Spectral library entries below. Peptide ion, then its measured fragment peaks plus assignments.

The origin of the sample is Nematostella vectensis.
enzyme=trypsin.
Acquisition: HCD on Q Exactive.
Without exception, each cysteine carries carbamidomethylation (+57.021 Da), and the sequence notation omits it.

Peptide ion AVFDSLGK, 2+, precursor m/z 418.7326
65.016	1	?
65.018	5	?
65.022	7	?
72.082	48	imm V
72.086	1	?
74.039	2	?
84.082	3	imm K-NH3
86.097	4	imm L/I
97.725	1	?
120.081	20	imm F
129.103	5	y1-H2O
143.118	100	a2
147.114	2	y1
171.113	24	b2
186.125	3	y2-H2O
204.135	15	y2
219.149	1	?
235.109	2	FD-CO internal
263.103	3	FD internal
317.220	5	y3
332.126	4	FDS-H2O internal
333.677	1	y6^2
350.135	10	FDS internal
373.174	1	DSLG internal
404.252	16	y4
435.226	2	?
519.279	12	y5
666.348	53	y6
Estimated probability: 0.99

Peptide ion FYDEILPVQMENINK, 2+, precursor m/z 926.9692
129.103	5	y1-H2O
136.076	19	imm Y
169.134	3	PV-CO internal
175.120	3	?
197.129	3	PV internal
229.155	4	?
233.166	3	?
243.134	6	EI internal
245.078	17	DE internal
261.159	12	y2
279.099	5	YD internal
283.145	27	a2
311.140	13	b2
312.129	12	?
325.188	8	PVQ internal
330.137	5	?
358.162	25	DEI internal
374.243	3	y3
379.203	3	?
408.142	13	YDE internal
411.200	14	?
426.168	25	b3
429.211	9	?
471.248	6	DEIL internal
488.285	9	y4
493.235	3	?
505.231	6	?
521.226	10	YDEI internal
527.215	8	a4
539.252	3	?
542.296	4	?
555.211	28	b4
585.273	6	PVQME internal
617.329	6	y5
618.321	5	?
622.287	3	?
623.275	10	?
628.344	12	?
634.314	4	?
640.300	13	a5
650.282	3	b5-H2O
668.294	15	b5
699.315	8	PVQMEN internal
723.335	3	?
736.363	4	?
748.370	7	y6
753.387	3	a6
781.378	4	b6
791.407	4	?
795.384	3	?
812.399	12	?
859.404	4	y7-NH3
876.427	7	y7
975.490	4	y8
1055.526	7	y9-NH3
1072.549	100	y9
1168.600	4	y10-NH3
1185.634	37	y10
1224.577	5	?
1298.721	7	y11
1311.605	6	?
1424.691	7	?
1427.765	3	y12
1542.792	7	y13
Estimated probability: 0.99

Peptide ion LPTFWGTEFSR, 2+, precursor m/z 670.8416
97.723	6	?
101.072	8	?
110.072	11	?
120.081	72	imm F
129.103	12	?
130.066	8	?
136.076	15	?
143.118	5	?
147.113	7	?
159.092	35	imm W
171.114	24	PT-CO internal
175.120	14	y1
181.098	19	PT-H2O internal
183.150	38	a2
185.130	5	?
185.166	11	?
187.145	39	?
199.108	31	PT internal
204.134	6	?
211.145	37	b2
212.104	6	?
215.140	13	?
221.129	19	TF-CO internal
229.155	6	?
235.108	8	FS internal
242.151	6	?
243.134	11	?
249.123	8	TF internal
262.150	5	y2
287.151	6	?
294.182	11	b3-H2O
302.153	6	?
312.193	21	b3
328.166	23	PTF-H2O internal
346.177	19	PTF internal
358.162	9	?
409.221	11	y3
412.165	5	?
431.266	13	a4
441.250	6	b4-H2O
459.262	10	b4
470.336	14	?
504.263	8	?
532.260	7	PTFW internal
538.261	6	y4
556.763	6	y9-H2O^2
605.291	7	y10-H2O^2
614.295	45	y10^2
617.347	9	?
639.312	11	y5
649.318	10	?
661.837	7	prec-H2O^2
696.333	95	y6
796.384	12	?
799.461	8	?
882.413	100	y7
898.495	10	?
899.495	12	?
943.478	9	?
944.463	6	?
1029.482	60	y8
1130.530	68	y9
1140.512	7	?
1227.588	16	y10
Estimated probability: 0.99

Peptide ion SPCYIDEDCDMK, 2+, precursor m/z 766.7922
120.082	7	?
129.103	8	y1-H2O
133.043	22	imm C(cam)
136.077	7	imm Y
147.113	4	y1
157.098	12	a2
178.054	33	?
185.093	7	b2
198.088	2	?
201.069	2	?
203.436	2	?
216.098	2	?
217.563	2	?
227.113	2	?
234.123	3	?
242.151	9	?
254.115	2	?
258.091	4	?
262.119	15	?
274.140	11	?
276.132	2	?
278.154	4	y2
287.135	3	?
296.107	11	?
297.156	4	?
315.168	2	?
324.103	2	?
345.124	11	b3
349.152	4	?
356.067	14	?
357.142	4	?
374.168	10	?
375.205	15	?
392.180	8	YID internal
417.174	2	?
425.206	3	?
432.187	11	?
450.201	8	?
465.194	9	?
486.234	2	?
493.189	2	?
503.260	3	?
504.247	2	?
508.186	3	b4
521.273	8	?
528.958	11	?
531.257	21	?
538.273	2	?
549.266	11	?
552.974	12	?
554.973	100	?
644.342	7	?
645.334	3	?
662.354	4	?
668.236	3	y5
723.775	3	?
749.374	2	?
797.282	9	y6
912.307	17	y7
1025.398	16	y8
1052.519	2	?
1148.530	2	?
1188.458	12	y9
1348.468	8	y10
Estimated probability: 0.99

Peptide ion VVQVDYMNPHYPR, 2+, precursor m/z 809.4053
115.087	23	?
120.081	22	?
129.103	59	?
131.118	14	?
136.076	51	imm Y
143.083	21	?
147.114	15	?
156.077	20	?
159.092	88	?
171.113	17	?
171.149	51	a2
175.120	83	y1
185.167	17	?
187.108	100	?
199.108	15	?
199.145	59	b2
212.103	15	?
213.160	16	?
215.103	56	?
217.136	25	?
218.120	15	?
228.136	54	?
229.118	18	?
243.135	18	?
245.132	20	?
246.125	18	?
259.092	15	?
271.140	30	?
272.171	74	y2
274.123	17	?
280.142	26	?
327.203	77	b3
343.157	18	?
360.237	15	?
379.210	55	?
389.146	25	?
435.237	14	y3
447.270	74	?
487.242	22	?
492.294	24	?
550.327	14	?
560.352	53	?
565.800	20	?
669.349	70	y5
681.404	15	?
701.820	18	y11-NH3^2
702.356	73	?
744.812	16	?
746.386	17	?
766.438	20	?
773.476	15	?
783.388	28	y6
800.889	50	prec-NH3^2
887.512	23	?
914.434	22	y7
1015.551	56	?
1019.477	56	?
1130.593	78	?
1192.523	57	y9
1200.584	16	?
1291.598	52	y10
1345.491	27	?
1403.667	21	?
1404.742	19	?
Estimated probability: 0.99